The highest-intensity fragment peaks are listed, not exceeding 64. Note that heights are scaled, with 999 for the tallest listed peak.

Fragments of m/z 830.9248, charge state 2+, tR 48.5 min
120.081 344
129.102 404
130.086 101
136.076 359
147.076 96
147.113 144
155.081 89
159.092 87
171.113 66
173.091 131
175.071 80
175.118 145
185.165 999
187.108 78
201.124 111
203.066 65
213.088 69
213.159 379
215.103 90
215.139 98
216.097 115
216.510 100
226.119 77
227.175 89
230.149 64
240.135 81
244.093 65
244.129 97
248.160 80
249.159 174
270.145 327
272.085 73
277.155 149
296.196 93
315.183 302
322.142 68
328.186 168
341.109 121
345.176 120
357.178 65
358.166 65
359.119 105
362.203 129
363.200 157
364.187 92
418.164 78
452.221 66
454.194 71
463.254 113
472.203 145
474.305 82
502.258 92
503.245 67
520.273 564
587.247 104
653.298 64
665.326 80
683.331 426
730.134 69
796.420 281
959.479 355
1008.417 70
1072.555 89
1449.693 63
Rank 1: IVDSSSLYLYGTNTK
Est. probability: 99%
PTMs: none
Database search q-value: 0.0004
Measured neutral mass: 1659.835 Da
Order not fixed by the main ion series: I1-V2
Fragment annotation: 147.113 -> y1, 248.160 -> y2, 362.203 -> y3, 463.254 -> y4, 520.273 -> y5, 683.331 -> y6, 796.420 -> y7, 959.479 -> y8, 1072.555 -> y9, 213.159 -> b2, 328.186 -> b3, 502.258 -> b5, 129.102 -> y1-18, 130.086 -> y1-17, 230.149 -> y2-18, 345.176 -> y3-17, 503.245 -> y5-17, 665.326 -> y6-18, 185.165 -> a2, 147.076 -> internal SS-28, 175.071 -> internal SS, 187.108 -> internal VD-28, 201.124 -> internal SL, 203.066 -> internal DS, 215.103 -> internal VD, 216.097 -> internal TN, 249.159 -> internal LY-28, 277.155 -> internal LY, 322.142 -> internal YGT, 364.187 -> internal SLY, 136.076 -> Imm-Y

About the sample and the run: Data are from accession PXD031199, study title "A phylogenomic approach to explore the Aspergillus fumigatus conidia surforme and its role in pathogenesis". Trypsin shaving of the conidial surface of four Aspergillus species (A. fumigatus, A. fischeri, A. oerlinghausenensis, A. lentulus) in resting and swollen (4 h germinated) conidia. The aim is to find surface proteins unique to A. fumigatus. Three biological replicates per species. Sample conditions: material: conidial surface peptides (trypsin shaving); medium: potato dextrose agar. Cleaved with trypsin. The measurements were made on Q Exactive HF.